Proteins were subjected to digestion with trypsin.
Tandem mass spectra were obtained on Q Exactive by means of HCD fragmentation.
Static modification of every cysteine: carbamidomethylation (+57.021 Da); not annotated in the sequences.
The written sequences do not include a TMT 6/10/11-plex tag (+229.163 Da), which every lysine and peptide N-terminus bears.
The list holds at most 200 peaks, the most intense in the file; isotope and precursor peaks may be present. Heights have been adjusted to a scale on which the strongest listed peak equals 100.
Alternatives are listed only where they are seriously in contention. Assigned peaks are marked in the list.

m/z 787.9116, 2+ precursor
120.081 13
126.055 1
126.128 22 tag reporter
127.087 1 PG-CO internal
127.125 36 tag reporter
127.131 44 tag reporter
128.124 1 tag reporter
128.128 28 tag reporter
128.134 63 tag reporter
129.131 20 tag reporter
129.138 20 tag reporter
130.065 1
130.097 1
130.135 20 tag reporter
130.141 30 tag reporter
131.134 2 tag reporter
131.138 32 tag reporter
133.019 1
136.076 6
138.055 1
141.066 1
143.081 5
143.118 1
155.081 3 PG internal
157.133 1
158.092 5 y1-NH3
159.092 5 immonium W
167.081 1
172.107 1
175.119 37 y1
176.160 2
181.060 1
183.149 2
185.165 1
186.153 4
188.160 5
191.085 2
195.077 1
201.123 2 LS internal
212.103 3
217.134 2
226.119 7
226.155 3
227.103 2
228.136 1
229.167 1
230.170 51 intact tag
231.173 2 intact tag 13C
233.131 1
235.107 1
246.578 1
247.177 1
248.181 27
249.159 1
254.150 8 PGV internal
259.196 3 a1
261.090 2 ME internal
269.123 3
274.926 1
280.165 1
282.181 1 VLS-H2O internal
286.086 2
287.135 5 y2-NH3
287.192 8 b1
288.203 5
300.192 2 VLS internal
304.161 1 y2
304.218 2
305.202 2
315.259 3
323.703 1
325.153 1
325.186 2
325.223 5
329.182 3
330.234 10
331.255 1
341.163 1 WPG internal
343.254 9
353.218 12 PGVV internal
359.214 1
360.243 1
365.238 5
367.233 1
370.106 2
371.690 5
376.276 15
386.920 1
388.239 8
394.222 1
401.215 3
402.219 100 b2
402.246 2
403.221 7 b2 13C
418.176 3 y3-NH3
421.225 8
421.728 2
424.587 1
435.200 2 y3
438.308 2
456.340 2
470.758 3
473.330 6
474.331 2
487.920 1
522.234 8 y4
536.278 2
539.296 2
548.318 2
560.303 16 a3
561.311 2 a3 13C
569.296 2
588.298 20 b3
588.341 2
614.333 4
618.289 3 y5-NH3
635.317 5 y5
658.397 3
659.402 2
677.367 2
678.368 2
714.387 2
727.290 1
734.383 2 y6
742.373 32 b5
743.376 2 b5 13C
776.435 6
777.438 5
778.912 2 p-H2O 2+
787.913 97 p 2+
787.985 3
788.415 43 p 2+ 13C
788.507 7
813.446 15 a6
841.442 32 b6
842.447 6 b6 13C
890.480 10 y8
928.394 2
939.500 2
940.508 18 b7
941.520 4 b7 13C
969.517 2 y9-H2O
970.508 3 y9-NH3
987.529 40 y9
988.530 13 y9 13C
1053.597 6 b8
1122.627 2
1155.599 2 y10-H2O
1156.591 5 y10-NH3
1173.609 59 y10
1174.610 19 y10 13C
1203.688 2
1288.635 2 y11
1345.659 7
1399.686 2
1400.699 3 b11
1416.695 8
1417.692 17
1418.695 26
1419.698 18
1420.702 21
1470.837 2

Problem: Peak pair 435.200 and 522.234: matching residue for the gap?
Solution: A residue mass of 87.032, that of serine (S), matches the observed gap of 87.034.

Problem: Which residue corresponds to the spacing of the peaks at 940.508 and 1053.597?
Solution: The residue mass of leucine or isoleucine (L/I) is 113.084, which matches the gap of 113.089.

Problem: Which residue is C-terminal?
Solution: That is arginine (R).

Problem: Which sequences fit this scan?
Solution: GDWPGVVLSMER, probability 0.99

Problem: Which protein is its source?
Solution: Prolyl 3-hydroxylase 1 (P3H1, Q32P28), residues 49 to 60.

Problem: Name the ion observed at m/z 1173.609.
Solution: m/z 1173.609 is labelled y10, which refers to the last 10 residues (WPGVVLSMER), charge 1+.

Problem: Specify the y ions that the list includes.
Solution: y1, y2, y3, y4, y5, y6, y8, y9, y10 and y11.

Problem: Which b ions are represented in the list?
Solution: b1, b2, b3, b5, b6, b7, b8 and b11.